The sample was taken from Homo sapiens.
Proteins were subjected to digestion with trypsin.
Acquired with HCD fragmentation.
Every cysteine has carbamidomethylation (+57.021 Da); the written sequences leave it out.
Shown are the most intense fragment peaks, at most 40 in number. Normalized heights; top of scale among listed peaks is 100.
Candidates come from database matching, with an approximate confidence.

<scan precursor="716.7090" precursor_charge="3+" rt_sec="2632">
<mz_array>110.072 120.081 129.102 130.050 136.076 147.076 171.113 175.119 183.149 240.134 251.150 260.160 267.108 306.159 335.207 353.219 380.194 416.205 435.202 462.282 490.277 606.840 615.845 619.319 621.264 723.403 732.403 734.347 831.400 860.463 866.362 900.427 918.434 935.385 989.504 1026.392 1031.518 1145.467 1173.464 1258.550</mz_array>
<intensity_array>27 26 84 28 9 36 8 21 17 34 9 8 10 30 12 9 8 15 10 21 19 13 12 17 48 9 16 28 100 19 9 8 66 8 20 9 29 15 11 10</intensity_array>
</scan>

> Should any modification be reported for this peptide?
Yes, the following: cyclisation to pyroglutamate on the N-terminus.

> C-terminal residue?
R, arginine.

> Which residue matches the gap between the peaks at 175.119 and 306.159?
Delta = 131.040; match: methionine (M) (residue mass 131.040).

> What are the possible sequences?
(-17.03)-QKLHELQEKLSPLGEEMR (99%)

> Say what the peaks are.
mz,ion
110.07,imm. H
171.11,int. LG
175.12,y1+
240.13,b2+
251.15,int. LH
267.11,int. HE
306.16,y2+
335.21,b3-H2O+
353.22,b3+
380.19,int. LHE
416.21,y7++
435.20,y3+
462.28,a4+
490.28,b4+
606.84,b10-H2O++
615.85,b10++
619.32,b5+
621.26,y5+
732.40,b6+
734.35,y6+
831.40,y7+
860.46,b7+
900.43,y8-H2O+
918.43,y8+
989.50,b8+
1031.52,y9+

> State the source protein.
Apolipoprotein A-I (APOA1, P02647), residues 156 to 173.

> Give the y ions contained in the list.
y1, y2, y3, y5, y6, y7, y8 and y9.